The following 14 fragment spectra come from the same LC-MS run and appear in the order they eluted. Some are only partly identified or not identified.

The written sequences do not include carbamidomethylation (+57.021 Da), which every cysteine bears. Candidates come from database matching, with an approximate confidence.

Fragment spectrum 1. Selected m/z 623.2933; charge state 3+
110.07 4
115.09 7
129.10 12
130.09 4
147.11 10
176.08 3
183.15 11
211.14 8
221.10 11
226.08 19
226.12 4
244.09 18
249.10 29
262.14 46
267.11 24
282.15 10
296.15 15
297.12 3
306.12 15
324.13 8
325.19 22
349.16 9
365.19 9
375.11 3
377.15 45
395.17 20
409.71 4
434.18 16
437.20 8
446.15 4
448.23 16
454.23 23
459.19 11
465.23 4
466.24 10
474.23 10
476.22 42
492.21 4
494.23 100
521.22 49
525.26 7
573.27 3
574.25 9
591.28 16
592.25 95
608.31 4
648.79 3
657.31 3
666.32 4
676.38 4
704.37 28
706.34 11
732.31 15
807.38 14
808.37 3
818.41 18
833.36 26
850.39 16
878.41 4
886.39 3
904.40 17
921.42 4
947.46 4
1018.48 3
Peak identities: 147.11 (y1), 262.14 (y2), 434.18 (y4), 521.22 (y5), 592.25 (y6), 850.39 (y8), 921.42 (y9), 267.11 (b2), 324.13 (b3), 395.17 (b4), 494.23 (b5), 591.28 (b6), 296.15 (b6^2), 704.37 (b7), 818.41 (b8), 409.71 (b8^2), 947.46 (b9), 474.23 (b9^2), 1018.48 (b10), 129.10 (y1-H2O), 130.09 (y1-NH3), 574.25 (y6-H2O), 732.31 (y7-NH3), 833.36 (y8-NH3), 904.40 (y9-NH3), 249.10 (b2-H2O), 306.12 (b3-H2O), 377.15 (b4-H2O), 476.22 (b5-H2O), 573.27 (b6-H2O), 465.23 (b9-H2O^2), 466.24 (a5), 676.38 (a7), 183.15 (internal PL-CO), 211.14 (internal PL), 226.08 (internal NE-H2O), 244.09 (internal NE), 325.19 (internal PLN), 365.19 (internal HGAV), 375.11 (internal SGDD), 454.23 (internal PLNE), 525.26 (internal PLNEA), 110.07 (immonium H)
Peptide call: EHGAVPLNEATR[+0.9840]ASGDDK
Assignment confidence: 99%
Modified residues: citrullination on R12 | Error: -6.8 ppm | Share of listed intensity explained: 86% | Order not fixed by the main ion series: E1-H2, T11-R12, G15-D16

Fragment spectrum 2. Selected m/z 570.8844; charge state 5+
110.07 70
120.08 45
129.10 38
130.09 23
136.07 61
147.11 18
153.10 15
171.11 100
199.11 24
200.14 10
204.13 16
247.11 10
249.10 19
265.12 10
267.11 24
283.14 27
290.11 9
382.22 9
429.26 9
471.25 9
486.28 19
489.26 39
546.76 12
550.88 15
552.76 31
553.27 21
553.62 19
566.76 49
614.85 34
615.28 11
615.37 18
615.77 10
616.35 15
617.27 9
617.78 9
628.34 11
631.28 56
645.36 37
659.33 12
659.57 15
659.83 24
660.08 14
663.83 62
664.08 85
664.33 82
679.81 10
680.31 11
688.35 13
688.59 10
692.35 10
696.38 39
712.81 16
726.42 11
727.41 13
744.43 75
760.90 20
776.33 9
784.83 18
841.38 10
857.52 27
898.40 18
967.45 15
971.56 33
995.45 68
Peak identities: 147.11 (y1), 204.13 (y2), 489.26 (y5), 645.36 (y6), 744.43 (y7), 857.52 (y8), 429.26 (y8^2), 971.56 (y9), 486.28 (y9^2), 614.85 (y12^2), 696.38 (y13^2), 760.90 (y14^2), 199.11 (b2), 129.10 (y1-H2O), 130.09 (y1-NH3), 471.25 (y5-H2O), 628.34 (y6-NH3), 726.42 (y7-H2O), 727.41 (y7-NH3), 171.11 (a2), 249.10 (internal EH-H2O), 267.11 (internal EH), 382.22 (internal PQR), 692.35 (internal PQRFY), 110.07 (immonium H), 120.08 (immonium F), 136.07 (immonium Y)
Peptide call: TPPQRFYSSEHEYSGLNIVRPSTGK
Assignment confidence: 90%
Modified residues: none | Error: -8.4 ppm | Share of listed intensity explained: 50% | Order not fixed by the main ion series: T1-P2, P3-H11, S14-L16, P21-T23

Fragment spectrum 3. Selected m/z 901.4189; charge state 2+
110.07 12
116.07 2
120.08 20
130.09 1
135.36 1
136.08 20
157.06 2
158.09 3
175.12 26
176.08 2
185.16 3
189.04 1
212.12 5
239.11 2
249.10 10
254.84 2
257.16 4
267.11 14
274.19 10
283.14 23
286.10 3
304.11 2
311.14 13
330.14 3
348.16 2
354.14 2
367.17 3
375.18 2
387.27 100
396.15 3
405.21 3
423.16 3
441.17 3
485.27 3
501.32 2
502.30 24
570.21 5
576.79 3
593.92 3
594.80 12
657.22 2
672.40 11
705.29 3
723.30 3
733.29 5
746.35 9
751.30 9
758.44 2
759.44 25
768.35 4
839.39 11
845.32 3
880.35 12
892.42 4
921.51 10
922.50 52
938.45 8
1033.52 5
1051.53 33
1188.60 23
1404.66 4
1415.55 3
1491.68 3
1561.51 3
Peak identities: 175.12 (y1), 274.19 (y2), 387.27 (y3), 502.30 (y4), 672.40 (y6), 759.44 (y7), 922.50 (y8), 1051.53 (y9), 1188.60 (y10), 594.80 (y10^2), 1404.66 (y12), 1491.68 (y13), 746.35 (y13^2), 311.14 (b2), 751.30 (b6), 880.35 (b7), 1415.55 (b12), 158.09 (y1-NH3), 257.16 (y2-NH3), 485.27 (y4-NH3), 1033.52 (y9-H2O), 733.29 (b6-H2O), 283.14 (a2), 723.30 (a6), 892.42 (precursor-H2O^2), 239.11 (internal EH-CO), 249.10 (internal EH-H2O), 267.11 (internal EH), 286.10 (internal SSE-H2O), 304.11 (internal SSE), 354.14 (internal SEH), 441.17 (internal SSEH), 110.07 (immonium H), 120.08 (immonium F), 136.08 (immonium Y)
Peptide call: FYSSEHEYSGLN[+0.9840]IVR
Assignment confidence: 99%
Modified residues: deamidation on N12 | Error: -4.8 ppm | Share of listed intensity explained: 84% | Order not fixed by the main ion series: F1-Y2, S4-E5, G10-L11

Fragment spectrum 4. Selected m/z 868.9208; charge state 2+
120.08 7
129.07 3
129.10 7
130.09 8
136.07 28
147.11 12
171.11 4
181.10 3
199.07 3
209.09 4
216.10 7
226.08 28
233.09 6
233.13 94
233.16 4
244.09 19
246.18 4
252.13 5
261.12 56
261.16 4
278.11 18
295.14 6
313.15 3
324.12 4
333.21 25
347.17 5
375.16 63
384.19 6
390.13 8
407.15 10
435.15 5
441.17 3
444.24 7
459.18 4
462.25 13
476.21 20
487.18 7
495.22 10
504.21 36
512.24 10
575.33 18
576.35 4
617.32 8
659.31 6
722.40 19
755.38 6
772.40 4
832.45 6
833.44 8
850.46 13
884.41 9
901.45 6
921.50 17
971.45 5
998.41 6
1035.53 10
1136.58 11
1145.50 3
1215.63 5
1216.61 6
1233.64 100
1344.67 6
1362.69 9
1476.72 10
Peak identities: 147.11 (y1), 246.18 (y2), 333.21 (y3), 462.25 (y4), 575.33 (y5), 722.40 (y6), 850.46 (y7), 921.50 (y8), 1035.53 (y9), 1136.58 (y10), 1233.64 (y11), 617.32 (y11^2), 1362.69 (y12), 1476.72 (y13), 261.12 (b2), 375.16 (b3), 504.21 (b4), 129.10 (y1-H2O), 130.09 (y1-NH3), 444.24 (y4-H2O), 832.45 (y7-H2O), 833.44 (y7-NH3), 1215.63 (y11-H2O), 1216.61 (y11-NH3), 1344.67 (y12-H2O), 487.18 (b4-NH3), 998.41 (b9-NH3), 1145.50 (b10-NH3), 233.13 (a2), 347.17 (a3), 476.21 (a4), 216.10 (internal TN), 226.08 (internal NE-H2O), 233.16 (internal FL-CO), 244.09 (internal NE), 261.16 (internal FL), 278.11 (internal YN), 295.14 (internal PTN-H2O), 313.15 (internal PTN), 384.19 (internal PTNA), 407.15 (internal YNE), 512.24 (internal PTNAQ), 659.31 (internal PTNAQF), 120.08 (immonium F), 136.07 (immonium Y)
Peptide call: PYNEPTNAQFLESVK
Assignment confidence: 99%
Modified residues: none | Error: -8.4 ppm | Share of listed intensity explained: 89% | Order not fixed by the main ion series: P1-Y2

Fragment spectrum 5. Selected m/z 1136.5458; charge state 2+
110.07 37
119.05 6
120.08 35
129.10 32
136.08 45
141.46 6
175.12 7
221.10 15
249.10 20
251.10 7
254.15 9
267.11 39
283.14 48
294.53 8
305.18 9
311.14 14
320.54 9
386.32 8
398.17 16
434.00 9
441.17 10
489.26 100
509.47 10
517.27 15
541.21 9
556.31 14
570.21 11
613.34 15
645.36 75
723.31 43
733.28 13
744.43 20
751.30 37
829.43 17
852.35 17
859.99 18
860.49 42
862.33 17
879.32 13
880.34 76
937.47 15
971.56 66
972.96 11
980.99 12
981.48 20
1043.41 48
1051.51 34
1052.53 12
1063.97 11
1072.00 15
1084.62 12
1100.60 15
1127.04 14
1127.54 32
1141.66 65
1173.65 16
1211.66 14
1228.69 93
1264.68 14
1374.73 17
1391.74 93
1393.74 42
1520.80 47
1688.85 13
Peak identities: 305.18 (y3), 489.26 (y5), 645.36 (y6), 744.43 (y7), 971.56 (y9), 1084.62 (y10), 1141.66 (y11), 1228.69 (y12), 1391.74 (y13), 1520.80 (y14), 829.43 (y15^2), 937.47 (y17^2), 980.99 (y18^2), 311.14 (b2), 398.17 (b3), 751.30 (b6), 880.34 (b7), 1043.41 (b8), 129.10 (y1-H2O), 1211.66 (y12-NH3), 1374.73 (y13-NH3), 733.28 (b6-H2O), 862.33 (b7-H2O), 283.14 (a2), 723.31 (a6), 852.35 (a7), 1127.04 (precursor-H2O^2), 1127.54 (precursor-NH3^2), 249.10 (internal EH-H2O), 251.10 (internal YS), 267.11 (internal EH), 441.17 (internal SSEH), 110.07 (immonium H), 120.08 (immonium F), 136.08 (immonium Y)
Peptide call: FYSSEHEYSGLNIVRPSTGK isolated at M+1
Assignment confidence: 90%
Modified residues: none | Share of listed intensity explained: 75% | Order not fixed by the main ion series: F1-Y2, S4-E5, N12-I13, P16-S17, T18-K20

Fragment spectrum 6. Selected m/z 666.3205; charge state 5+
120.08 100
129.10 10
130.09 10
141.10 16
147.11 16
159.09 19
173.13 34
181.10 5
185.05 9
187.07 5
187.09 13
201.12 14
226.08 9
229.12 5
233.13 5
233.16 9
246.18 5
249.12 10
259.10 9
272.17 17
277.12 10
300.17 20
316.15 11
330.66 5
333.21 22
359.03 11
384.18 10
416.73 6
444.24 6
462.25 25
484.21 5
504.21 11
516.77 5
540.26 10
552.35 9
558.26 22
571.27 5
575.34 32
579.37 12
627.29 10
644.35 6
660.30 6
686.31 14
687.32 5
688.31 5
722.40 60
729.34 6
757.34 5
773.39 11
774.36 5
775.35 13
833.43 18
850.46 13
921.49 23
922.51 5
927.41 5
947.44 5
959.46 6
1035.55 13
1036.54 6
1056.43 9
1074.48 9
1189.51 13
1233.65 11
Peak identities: 147.11 (y1), 246.18 (y2), 333.21 (y3), 462.25 (y4), 575.34 (y5), 722.40 (y6), 850.46 (y7), 921.49 (y8), 1035.55 (y9), 1233.65 (y11), 300.17 (b2), 558.26 (b5), 129.10 (y1-H2O), 130.09 (y1-NH3), 444.24 (y4-H2O), 833.43 (y7-NH3), 416.73 (y7-H2O^2), 484.21 (b4-NH3), 540.26 (b5-H2O), 687.32 (b6-H2O), 688.31 (b6-NH3), 774.36 (b7-H2O), 272.17 (a2), 173.13 (internal SL-CO), 187.07 (internal GE), 201.12 (internal SL), 229.12 (internal LD), 259.10 (internal SNG), 316.15 (internal SLD), 384.18 (internal PTNA), 504.21 (internal PYNE), 120.08 (immonium F), 159.09 (immonium W)
Peptide call: LWSNGFSLDDGELRPYNEPTNAQFLESVK isolated at M+1
Assignment confidence: 85%
Modified residues: none | Share of listed intensity explained: 69% | Order not fixed by the main ion series: L1-W2, S3-G5, F6-E18, P19-T20

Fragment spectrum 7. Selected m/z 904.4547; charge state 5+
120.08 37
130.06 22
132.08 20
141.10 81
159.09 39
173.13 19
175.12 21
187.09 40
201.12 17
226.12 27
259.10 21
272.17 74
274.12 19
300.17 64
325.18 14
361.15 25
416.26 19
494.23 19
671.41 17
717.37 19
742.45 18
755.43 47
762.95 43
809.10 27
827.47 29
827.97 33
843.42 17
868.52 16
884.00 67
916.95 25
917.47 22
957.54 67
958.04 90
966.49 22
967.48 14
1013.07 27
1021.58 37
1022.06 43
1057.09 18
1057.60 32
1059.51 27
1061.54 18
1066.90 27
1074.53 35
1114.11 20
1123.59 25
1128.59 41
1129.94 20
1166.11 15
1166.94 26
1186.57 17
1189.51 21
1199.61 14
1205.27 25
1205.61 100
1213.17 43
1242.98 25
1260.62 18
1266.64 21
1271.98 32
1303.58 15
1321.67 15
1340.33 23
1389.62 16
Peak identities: 175.12 (y1), 416.26 (y3), 755.43 (y6), 868.52 (y7), 762.95 (y13^2), 827.47 (y14^2), 884.00 (y15^2), 957.54 (y16^2), 1021.58 (y17^2), 1057.09 (y18^2), 1114.11 (y19^2), 1213.17 (y21^2), 809.10 (y21^3), 1128.59 (y29^3), 1166.94 (y30^3), 1205.27 (y31^3), 1242.98 (y32^3), 1271.98 (y33^3), 300.17 (b2), 1013.07 (y17-NH3^2), 272.17 (a2), 173.13 (internal SL-CO), 201.12 (internal SL), 259.10 (internal SNG), 274.12 (internal WS), 120.08 (immonium F), 159.09 (immonium W), 958.04 (y16^2 iso1), 1057.60 (y18^2 iso1), 1205.61 (y31^3 iso1)
Peptide call: LWSNGFSLDDGELRPYNEPTNAQFLESVKRGEIPLELQR
Assignment confidence: 90%
Modified residues: none | Error: -5.4 ppm | Share of listed intensity explained: 59% | Order not fixed by the main ion series: L1-W2, S3-F6, G11-E18, P19-T20, S27-E32, P34-E36, L37-Q38

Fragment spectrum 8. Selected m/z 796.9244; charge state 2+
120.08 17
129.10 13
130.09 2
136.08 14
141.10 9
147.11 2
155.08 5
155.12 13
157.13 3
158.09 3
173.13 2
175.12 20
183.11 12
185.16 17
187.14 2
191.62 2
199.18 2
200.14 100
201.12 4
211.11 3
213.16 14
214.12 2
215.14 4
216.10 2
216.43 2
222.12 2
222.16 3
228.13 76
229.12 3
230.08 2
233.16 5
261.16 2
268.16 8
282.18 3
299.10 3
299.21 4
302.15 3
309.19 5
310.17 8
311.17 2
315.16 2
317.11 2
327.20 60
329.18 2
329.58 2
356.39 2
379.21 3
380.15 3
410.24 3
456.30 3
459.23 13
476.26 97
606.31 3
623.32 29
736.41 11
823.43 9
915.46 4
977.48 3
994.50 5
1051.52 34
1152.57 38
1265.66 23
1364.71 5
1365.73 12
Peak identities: 175.12 (y1), 379.21 (y3), 476.26 (y4), 623.32 (y5), 736.41 (y6), 823.43 (y7), 994.50 (y9), 1051.52 (y10), 1152.57 (y11), 1265.66 (y12), 1364.71 (y13), 228.13 (b2), 327.20 (b3), 158.09 (y1-NH3), 459.23 (y4-NH3), 977.48 (y9-NH3), 211.11 (b2-NH3), 309.19 (b3-H2O), 310.17 (b3-NH3), 200.14 (a2), 299.21 (a3), 155.08 (internal PG), 173.13 (internal SL-CO), 183.11 (internal SL-H2O), 185.16 (internal IV-CO), 187.14 (internal LT-CO), 201.12 (internal SL), 213.16 (internal IV), 215.14 (internal LT), 216.10 (internal TGG), 233.16 (internal LF-CO), 261.16 (internal LF), 302.15 (internal FPG), 315.16 (internal NSL), 329.18 (internal LTGG), 120.08 (immonium F)
Peptide call: NIVLTGGNSLFPGFR isolated at M+1
Assignment confidence: 90%
Modified residues: none | Share of listed intensity explained: 84% | Order not fixed by the main ion series: N1-I2, G7-N8, G13-F14

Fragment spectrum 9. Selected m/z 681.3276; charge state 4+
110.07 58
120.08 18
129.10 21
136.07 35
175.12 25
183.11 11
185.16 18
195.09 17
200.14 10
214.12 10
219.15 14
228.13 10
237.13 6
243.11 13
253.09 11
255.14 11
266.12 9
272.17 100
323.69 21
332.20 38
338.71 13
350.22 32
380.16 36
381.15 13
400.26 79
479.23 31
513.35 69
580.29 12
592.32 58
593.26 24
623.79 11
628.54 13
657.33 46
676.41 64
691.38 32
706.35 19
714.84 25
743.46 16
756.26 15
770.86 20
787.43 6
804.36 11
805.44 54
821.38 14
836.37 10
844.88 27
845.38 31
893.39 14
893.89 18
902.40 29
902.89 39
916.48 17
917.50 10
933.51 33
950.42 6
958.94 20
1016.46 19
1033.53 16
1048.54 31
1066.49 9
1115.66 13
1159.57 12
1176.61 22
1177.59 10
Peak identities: 175.12 (y1), 272.17 (y2), 400.26 (y3), 513.35 (y4), 676.41 (y5), 338.71 (y5^2), 933.51 (y7), 1048.54 (y8), 1176.61 (y9), 657.33 (y10^2), 714.84 (y11^2), 844.88 (y13^2), 902.40 (y14^2), 350.22 (b3), 592.32 (b6), 691.38 (b7), 1033.53 (b10), 958.94 (b17^2), 255.14 (y2-NH3), 916.48 (y7-NH3), 1159.57 (y9-NH3), 580.29 (y9-NH3^2), 770.86 (y12-NH3^2), 836.37 (y13-NH3^2), 893.39 (y14-H2O^2), 893.89 (y14-NH3^2), 332.20 (b3-H2O), 950.42 (b17-NH3^2), 185.16 (a2), 195.09 (internal HG), 200.14 (internal QV-CO), 214.12 (internal VN), 228.13 (internal QV), 237.13 (internal VH), 243.11 (internal GGQ), 253.09 (internal DH), 266.12 (internal HQ), 380.16 (internal HGGQ), 110.07 (immonium H), 136.07 (immonium Y), 845.38 (y13^2 iso1)
Peptide call: LVHGGQVNLDMEDHQDQEYIKPR isolated at M+1
Assignment confidence: 90%
Modified residues: none | Share of listed intensity explained: 74% | Order not fixed by the main ion series: L1-H3, G4-Q6, N8-L9, M11-E12

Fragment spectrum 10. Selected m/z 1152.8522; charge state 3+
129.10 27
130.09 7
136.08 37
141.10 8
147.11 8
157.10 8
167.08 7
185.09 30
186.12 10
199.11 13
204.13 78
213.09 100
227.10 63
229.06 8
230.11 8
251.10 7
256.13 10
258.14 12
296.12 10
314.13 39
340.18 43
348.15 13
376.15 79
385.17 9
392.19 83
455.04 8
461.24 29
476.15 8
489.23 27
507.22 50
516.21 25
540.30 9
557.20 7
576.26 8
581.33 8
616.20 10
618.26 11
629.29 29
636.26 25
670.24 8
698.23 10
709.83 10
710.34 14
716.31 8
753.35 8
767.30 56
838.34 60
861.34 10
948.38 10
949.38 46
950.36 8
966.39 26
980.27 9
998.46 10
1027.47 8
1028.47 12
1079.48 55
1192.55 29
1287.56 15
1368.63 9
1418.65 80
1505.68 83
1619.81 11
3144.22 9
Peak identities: 147.11 (y1), 204.13 (y2), 392.19 (y4), 507.22 (y5), 636.26 (y6), 767.30 (y7), 838.34 (y8), 966.39 (y9), 1079.48 (y10), 1192.55 (y11), 1418.65 (y13), 709.83 (y13^2), 1505.68 (y14), 753.35 (y14^2), 476.15 (b4), 861.34 (b8), 129.10 (y1-H2O), 130.09 (y1-NH3), 186.12 (y2-H2O), 618.26 (y6-H2O), 949.38 (y9-NH3), 229.06 (b2-NH3), 616.20 (b6-H2O), 1287.56 (b13-NH3), 157.10 (internal VG), 167.08 (internal SP-H2O), 185.09 (internal SP), 199.11 (internal TP), 213.09 (internal PD), 227.10 (internal PE), 256.13 (internal GTP), 258.14 (internal GTV), 296.12 (internal TPD-H2O), 314.13 (internal TPD), 340.18 (internal PEI), 376.15 (internal PDY), 461.24 (internal YISP), 581.33 (internal PEILQ), 136.08 (immonium Y), 710.34 (y13^2 iso1)
Peptide call: MNDDGTVQSSVAVGTPDYISPEILQAMEDGMGK isolated at M+1
Assignment confidence: 90%
Modified residues: none | Share of listed intensity explained: 83% | Order not fixed by the main ion series: M1-D4, G5-Q8, S9-I19, P21-E22, G30-M31

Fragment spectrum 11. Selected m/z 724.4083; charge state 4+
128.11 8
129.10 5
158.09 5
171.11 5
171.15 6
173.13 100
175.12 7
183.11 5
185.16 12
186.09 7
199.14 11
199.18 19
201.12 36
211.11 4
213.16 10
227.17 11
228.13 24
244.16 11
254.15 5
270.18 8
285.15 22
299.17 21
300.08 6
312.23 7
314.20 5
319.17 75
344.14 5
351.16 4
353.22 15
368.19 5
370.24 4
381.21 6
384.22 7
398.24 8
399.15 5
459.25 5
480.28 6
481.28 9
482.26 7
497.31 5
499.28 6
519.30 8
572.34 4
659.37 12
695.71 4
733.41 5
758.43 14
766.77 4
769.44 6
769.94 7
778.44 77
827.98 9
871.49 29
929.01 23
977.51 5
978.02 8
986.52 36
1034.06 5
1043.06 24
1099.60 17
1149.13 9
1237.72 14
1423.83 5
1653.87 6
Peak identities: 175.12 (y1), 319.17 (y3), 778.44 (y14^2), 519.30 (y14^3), 827.98 (y15^2), 871.49 (y16^2), 929.01 (y17^2), 986.52 (y18^2), 1043.06 (y19^2), 695.71 (y19^3), 1099.60 (y20^2), 733.41 (y20^3), 1149.13 (y21^2), 201.12 (b2), 314.20 (b3), 499.28 (b5), 158.09 (y1-NH3), 769.44 (y14-H2O^2), 769.94 (y14-NH3^2), 977.51 (y18-H2O^2), 1034.06 (y19-H2O^2), 183.11 (b2-H2O), 481.28 (b5-H2O), 482.26 (b5-NH3), 173.13 (a2), 171.11 (internal AV), 171.15 (internal VV-CO), 185.16 (internal VL-CO), 186.09 (internal NA), 199.14 (internal VV), 199.18 (internal IL-CO), 213.16 (internal VL), 227.17 (internal IL), 228.13 (internal LN), 270.18 (internal AVV), 285.15 (internal NAV), 299.17 (internal LNA), 312.23 (internal VVL), 344.14 (internal IDD), 370.24 (internal KIQ), 384.22 (internal NAVV), 398.24 (internal LNAV), 978.02 (y18-H2O^2 iso1)
Peptide call: SILNAVVLIDDSVPTTKIQIRLADGSR
Assignment confidence: 99%
Modified residues: none | Error: -6.8 ppm | Share of listed intensity explained: 83% | Order not fixed by the main ion series: S1-I2, N4-A5, P14-D24, G25-S26

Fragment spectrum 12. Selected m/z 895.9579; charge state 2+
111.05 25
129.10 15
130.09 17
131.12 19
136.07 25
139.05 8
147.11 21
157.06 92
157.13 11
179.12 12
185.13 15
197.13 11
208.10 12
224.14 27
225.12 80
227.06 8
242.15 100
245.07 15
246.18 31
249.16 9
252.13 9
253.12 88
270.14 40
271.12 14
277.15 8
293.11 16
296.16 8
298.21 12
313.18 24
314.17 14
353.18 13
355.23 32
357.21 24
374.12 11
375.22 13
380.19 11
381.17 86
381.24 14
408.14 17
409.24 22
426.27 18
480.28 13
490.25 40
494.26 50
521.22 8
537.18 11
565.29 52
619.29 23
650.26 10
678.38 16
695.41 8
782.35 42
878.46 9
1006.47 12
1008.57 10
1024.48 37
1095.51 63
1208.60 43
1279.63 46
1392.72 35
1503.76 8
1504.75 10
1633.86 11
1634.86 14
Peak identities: 147.11 (y1), 246.18 (y2), 375.22 (y3), 490.25 (y4), 619.29 (y5), 782.35 (y6), 1024.48 (y8), 1095.51 (y9), 1208.60 (y10), 1279.63 (y11), 1392.72 (y12), 1633.86 (y14), 271.12 (b2), 129.10 (y1-H2O), 130.09 (y1-NH3), 357.21 (y3-H2O), 1006.47 (y8-H2O), 1503.76 (y13-NH3), 253.12 (b2-H2O), 381.17 (b3-H2O), 494.26 (b4-H2O), 565.29 (b5-H2O), 678.38 (b6-H2O), 878.46 (b8-H2O), 157.13 (internal LA-CO), 185.13 (internal LA), 227.06 (internal ED-H2O), 242.15 (internal LQ), 245.07 (internal ED), 249.16 (internal LY-CO), 277.15 (internal LY), 293.11 (internal YE), 296.16 (internal LAE-H2O), 298.21 (internal LAL), 313.18 (internal QLA), 314.17 (internal LAE), 355.23 (internal LQL), 374.12 (internal EDE), 408.14 (internal YED), 426.27 (internal LQLA), 521.22 (internal LYED), 537.18 (internal YEDE), 136.07 (immonium Y), 1504.75 (y13-NH3 iso1), 1634.86 (y14 iso1)
Peptide call: [+42.0106]-DLQLALAELYEDEVK
Assignment confidence: 90%
Modified residues: acetylation on the N-terminus | Error: +1.5 ppm | Share of listed intensity explained: 73% | Order not fixed by the main ion series: E8-L9

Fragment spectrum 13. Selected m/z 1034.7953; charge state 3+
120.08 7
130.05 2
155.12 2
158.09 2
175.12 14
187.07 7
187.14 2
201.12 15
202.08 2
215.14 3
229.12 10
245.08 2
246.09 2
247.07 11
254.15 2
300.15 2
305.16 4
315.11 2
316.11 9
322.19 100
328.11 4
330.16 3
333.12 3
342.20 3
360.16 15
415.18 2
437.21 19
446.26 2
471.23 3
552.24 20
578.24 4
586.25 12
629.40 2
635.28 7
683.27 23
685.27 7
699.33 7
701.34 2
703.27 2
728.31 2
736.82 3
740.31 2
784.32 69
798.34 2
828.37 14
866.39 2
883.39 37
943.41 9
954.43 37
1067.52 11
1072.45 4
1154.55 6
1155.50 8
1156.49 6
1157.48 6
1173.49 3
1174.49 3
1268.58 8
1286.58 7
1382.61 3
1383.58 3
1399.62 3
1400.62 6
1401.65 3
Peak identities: 175.12 (y1), 322.19 (y2), 437.21 (y3), 552.24 (y4), 683.27 (y5), 784.32 (y6), 883.39 (y7), 954.43 (y8), 1067.52 (y9), 1154.55 (y10), 1268.58 (y11), 1399.62 (y12), 247.07 (b2), 360.16 (b3), 158.09 (y1-NH3), 305.16 (y2-NH3), 187.07 (internal DA), 187.14 (internal TI-CO), 201.12 (internal SL), 202.08 (internal NS), 215.14 (internal TI), 229.12 (internal DL), 245.08 (internal ED), 246.09 (internal MN), 300.15 (internal IDA), 315.11 (internal MNS-H2O), 316.11 (internal DAE), 330.16 (internal TID), 333.12 (internal MNS), 342.20 (internal DLI), 415.18 (internal DAEV), 120.08 (immonium F), 1400.62 (y12 iso1)
Peptide call: MDLIDLEDETIDAEVMNSLAVTMDDFR isolated at M+1
Assignment confidence: 75%
Also possible: MDLIDLEDETIDAEVMN[+0.9840]SLAVTMDDFR (15%)
The extra dalton could be deamidation or an isotope peak.

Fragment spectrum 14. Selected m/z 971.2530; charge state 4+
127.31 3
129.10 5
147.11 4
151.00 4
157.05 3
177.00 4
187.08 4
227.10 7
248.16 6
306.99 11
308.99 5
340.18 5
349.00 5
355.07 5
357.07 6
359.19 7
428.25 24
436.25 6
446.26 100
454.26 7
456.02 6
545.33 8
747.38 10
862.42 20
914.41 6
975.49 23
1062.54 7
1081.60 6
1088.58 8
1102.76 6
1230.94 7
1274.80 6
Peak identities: 147.11 (y1), 248.16 (y2), 446.26 (y4), 545.33 (y5), 747.38 (y7), 862.42 (y8), 975.49 (y9), 1088.58 (y10), 129.10 (y1-H2O), 428.25 (y4-H2O), 454.26 (b5-H2O), 227.10 (internal PE), 340.18 (internal PEI), 359.19 (internal GSLT)
Peptide call: LGSLTPEIVSTPSSPEEEDKSILNAVVLIDDSVPTTK isolated at M+1
Assignment confidence: 60%

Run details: Organism: Homo sapiens. Enzymatic digestion was performed using trypsin. Ions fragmented via HCD.